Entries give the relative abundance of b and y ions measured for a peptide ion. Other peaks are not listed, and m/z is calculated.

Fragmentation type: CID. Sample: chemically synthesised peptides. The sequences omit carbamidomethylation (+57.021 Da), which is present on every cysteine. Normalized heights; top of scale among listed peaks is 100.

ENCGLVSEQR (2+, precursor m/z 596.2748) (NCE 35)
	(175.119 | 2) y1
	(244.093 | 2) b2
	(303.178 | 8) y2
	(404.123 | 4) b3
	(432.220 | 12) y3
	(461.145 | 2) b4
	(474.732 | 9) y8^2+
	(519.252 | 100) y4
	(531.753 | 4) y9^2+
	(574.229 | 36) b5
	(618.321 | 55) y5
	(673.297 | 10) b6
	(731.405 | 6) y6
	(760.329 | 2) b7
	(788.426 | 16) y7
	(889.372 | 1) b8
	(948.457 | 7) y8
	(1017.431 | 2) b9

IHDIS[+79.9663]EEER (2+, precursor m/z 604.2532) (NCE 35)
	(175.119 | 6) y1
	(240.134 | 1) b4^2+
	(251.150 | 87) b2
	(281.627 | 1) y4^2+
	(304.162 | 25) y2
	(323.633 | 2) b5^2+
	(366.177 | 27) b3
	(388.155 | 3) b6^2+
	(421.668 | 1) y6^2+
	(433.204 | 23) y3
	(452.676 | 5) b7^2+
	(479.261 | 23) b4
	(517.197 | 11) b8^2+
	(547.711 | 100) y8^2+
	(562.247 | 41) y4
	(646.260 | 2) b5
	(729.245 | 17) y5
	(775.302 | 5) b6
	(842.329 | 12) y6
	(904.345 | 12) b7
	(957.356 | 72) y7
	(1033.387 | 5) b8

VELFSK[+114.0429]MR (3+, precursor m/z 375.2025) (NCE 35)
	(175.119 | 8) y1
	(229.118 | 56) b2
	(274.652 | 6) y3^2+
	(306.159 | 27) y2
	(318.168 | 28) y4^2+
	(342.202 | 13) b3
	(391.703 | 30) y5^2+
	(409.724 | 2) b6^2+
	(448.245 | 100) y6^2+
	(475.244 | 2) b7^2+
	(489.271 | 11) b4
	(512.766 | 13) y7^2+
	(548.297 | 7) y3
	(576.303 | 1) b5
	(635.329 | 27) y4
	(782.398 | 4) y5

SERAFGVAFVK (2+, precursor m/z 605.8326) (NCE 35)
	(217.082 | 2) b2
	(246.181 | 14) y2
	(373.183 | 6) b3
	(374.193 | 3) b7^2+
	(393.250 | 14) y3
	(409.711 | 11) b8^2+
	(419.745 | 1) y8^2+
	(444.220 | 2) b4
	(464.287 | 19) y4
	(483.246 | 16) b9^2+
	(497.795 | 43) y9^2+
	(532.780 | 4) b10^2+
	(562.317 | 2) y10^2+
	(563.355 | 4) y5
	(591.289 | 8) b5
	(620.377 | 6) y6
	(648.310 | 3) b6
	(747.378 | 28) b7
	(767.445 | 5) y7
	(818.416 | 59) b8
	(838.482 | 13) y8
	(965.484 | 100) b9
	(1064.552 | 85) b10

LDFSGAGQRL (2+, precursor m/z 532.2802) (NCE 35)
	(229.118 | 26) b2
	(288.203 | 16) y2
	(344.690 | 2) y7^2+
	(376.187 | 17) b3
	(416.262 | 12) y3
	(418.225 | 96) y8^2+
	(463.219 | 21) b4
	(466.733 | 75) b9^2+
	(473.283 | 94) y4
	(475.738 | 12) y9^2+
	(520.240 | 9) b5
	(544.320 | 32) y5
	(591.277 | 28) b6
	(601.342 | 100) y6
	(648.299 | 4) b7
	(688.374 | 73) y7
	(776.357 | 8) b8
	(835.442 | 54) y8
	(932.458 | 4) b9
	(950.469 | 9) y9

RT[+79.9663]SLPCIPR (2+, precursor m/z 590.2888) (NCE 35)
	(175.119 | 4) y1
	(272.172 | 21) y2
	(273.147 | 2) y4^2+
	(338.122 | 33) b2
	(385.256 | 6) y3
	(425.154 | 2) b3
	(503.233 | 1) b8^2+
	(512.238 | 3) y8^2+
	(538.238 | 47) b4
	(545.286 | 6) y4
	(635.291 | 1) b5
	(642.339 | 100) y5
	(755.423 | 12) y6
	(795.322 | 3) b6
	(842.455 | 53) y7
	(908.406 | 21) b7
	(1005.459 | 6) b8
	(1023.469 | 4) y8

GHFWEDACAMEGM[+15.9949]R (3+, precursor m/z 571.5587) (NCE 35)
	(175.119 | 5) y1
	(320.133 | 30) y5^2+
	(322.154 | 7) y2
	(355.652 | 20) y6^2+
	(379.176 | 69) y3
	(422.175 | 26) b7^2+
	(435.667 | 36) y7^2+
	(471.186 | 8) y8^2+
	(502.190 | 59) b8^2+
	(508.218 | 79) y4
	(528.235 | 18) b4
	(537.709 | 66) b9^2+
	(603.229 | 85) b10^2+
	(639.259 | 71) y5
	(657.278 | 7) b5
	(667.750 | 100) b11^2+
	(686.260 | 3) y11^2+
	(696.261 | 10) b12^2+
	(710.296 | 48) y6
	(759.794 | 2) y12^2+
	(769.779 | 18) b13^2+
	(772.305 | 5) b6
	(828.324 | 3) y13^2+
	(843.342 | 23) b7
	(870.327 | 11) y7
	(1003.373 | 15) b8
	(1056.391 | 2) y9
	(1074.410 | 16) b9
	(1205.450 | 2) b10

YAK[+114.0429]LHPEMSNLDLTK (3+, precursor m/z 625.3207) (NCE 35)
	(235.108 | 5) b2
	(248.160 | 2) y2
	(361.245 | 9) y3
	(364.198 | 1) b5^2+
	(412.724 | 1) b6^2+
	(461.239 | 1) y8^2+
	(476.271 | 2) y4
	(477.246 | 24) b3
	(525.760 | 1) y9^2+
	(542.766 | 5) b8^2+
	(574.287 | 83) y10^2+
	(586.282 | 3) b9^2+
	(589.356 | 4) y5
	(590.330 | 7) b4
	(642.816 | 10) y11^2+
	(699.358 | 31) y12^2+
	(703.398 | 2) y6
	(727.389 | 35) b5
	(757.359 | 15) b12^2+
	(790.430 | 9) y7
	(813.901 | 4) b13^2+
	(820.427 | 100) y13^2+
	(824.441 | 2) b6
	(855.946 | 24) y14^2+
	(864.425 | 8) b14^2+
	(921.471 | 13) y8
	(1050.514 | 3) y9
	(1147.566 | 13) y10
	(1285.599 | 1) b10

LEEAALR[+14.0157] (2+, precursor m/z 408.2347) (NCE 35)
	(189.135 | 6) y1
	(243.134 | 52) b2
	(302.219 | 6) y2
	(351.693 | 2) y6^2+
	(372.177 | 10) b3
	(373.256 | 11) y3
	(443.214 | 5) b4
	(444.293 | 19) y4
	(514.251 | 3) b5
	(573.336 | 100) y5
	(627.335 | 3) b6
	(702.378 | 6) y6

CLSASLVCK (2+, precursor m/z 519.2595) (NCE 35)
	(274.122 | 26) b2
	(307.143 | 13) y2
	(361.154 | 13) b3
	(382.702 | 1) y7^2+
	(406.212 | 9) y3
	(432.191 | 3) b4
	(439.244 | 1) y8^2+
	(606.328 | 18) y5
	(632.307 | 2) b6
	(677.365 | 19) y6
	(731.376 | 3) b7
	(764.397 | 100) y7
	(877.481 | 1) y8
	(891.406 | 4) b8

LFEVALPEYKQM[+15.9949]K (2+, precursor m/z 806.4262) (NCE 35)
	(261.160 | 3) b2
	(390.202 | 7) b3
	(422.207 | 1) y3
	(470.234 | 1) y7^2+
	(489.271 | 4) b4
	(526.776 | 3) y8^2+
	(550.302 | 3) y4
	(560.308 | 15) b5
	(562.294 | 2) y9^2+
	(611.829 | 6) y10^2+
	(673.392 | 19) b6
	(676.350 | 7) y11^2+
	(713.365 | 6) y5
	(733.373 | 1) b12^2+
	(749.884 | 2) y12^2+
	(842.408 | 2) y6
	(899.487 | 1) b8
	(939.460 | 100) y7
	(1052.544 | 21) y8
	(1062.551 | 2) b9
	(1123.582 | 18) y9
	(1222.650 | 3) y10
	(1318.704 | 2) b11
	(1351.693 | 2) y11
	(1465.740 | 1) b12

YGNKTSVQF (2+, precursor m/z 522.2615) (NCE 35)
	(166.086 | 11) y1
	(221.092 | 3) b2
	(294.145 | 17) y2
	(335.135 | 4) b3
	(375.693 | 6) b7^2+
	(393.213 | 4) y3
	(439.722 | 100) b8^2+
	(440.730 | 3) y8^2+
	(463.230 | 10) b4
	(480.245 | 4) y4
	(564.278 | 4) b5
	(581.293 | 7) y5
	(651.310 | 4) b6
	(709.388 | 4) y6
	(750.378 | 43) b7
	(823.431 | 6) y7
	(878.437 | 36) b8
	(880.452 | 4) y8

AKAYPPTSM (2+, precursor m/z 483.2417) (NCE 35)
	(150.058 | 1) y1
	(200.139 | 1) b2
	(237.090 | 4) y2
	(408.716 | 2) b8^2+
	(434.240 | 88) b4
	(435.191 | 22) y4
	(531.293 | 5) b5
	(532.244 | 100) y5
	(729.393 | 6) b7
	(766.344 | 2) y7
	(816.425 | 5) b8

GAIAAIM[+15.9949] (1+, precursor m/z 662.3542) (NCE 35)
	(279.137 | 16) y2
	(313.187 | 3) b4
	(350.174 | 13) y3
	(384.224 | 49) b5
	(421.212 | 16) y4
	(497.308 | 100) b6
	(534.296 | 10) y5
	(605.333 | 3) y6